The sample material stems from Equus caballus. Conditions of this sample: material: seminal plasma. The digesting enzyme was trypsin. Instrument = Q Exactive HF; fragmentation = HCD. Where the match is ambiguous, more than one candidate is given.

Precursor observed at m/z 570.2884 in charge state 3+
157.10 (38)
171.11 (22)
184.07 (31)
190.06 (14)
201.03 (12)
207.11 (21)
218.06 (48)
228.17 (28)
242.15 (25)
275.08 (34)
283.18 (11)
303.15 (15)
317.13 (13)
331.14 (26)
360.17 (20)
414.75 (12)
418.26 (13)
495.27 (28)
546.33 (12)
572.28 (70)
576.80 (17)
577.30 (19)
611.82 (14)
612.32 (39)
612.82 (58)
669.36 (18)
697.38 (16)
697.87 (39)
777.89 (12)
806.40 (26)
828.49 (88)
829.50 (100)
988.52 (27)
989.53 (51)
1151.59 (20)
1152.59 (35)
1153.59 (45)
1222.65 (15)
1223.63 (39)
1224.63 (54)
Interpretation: VGC(+57.02)GIAYC(+57.02)PK(+57.02)QGTLK
Match probability: 0.75
Also possible: something else - 0.25
Observed mass: 1707.843 Da
Peak labels: {"828.49": "y7", "157.10": "b2", "275.08": "int GC(+57.02)G", "988.52": "y8", "331.14": "int C(+57.02)GI", "242.15": "int GIA", "1151.59": "y9", "1222.65": "y10", "611.82": "y10++", "317.13": "b3", "418.26": "y4", "546.33": "y5", "414.75": "y7++"}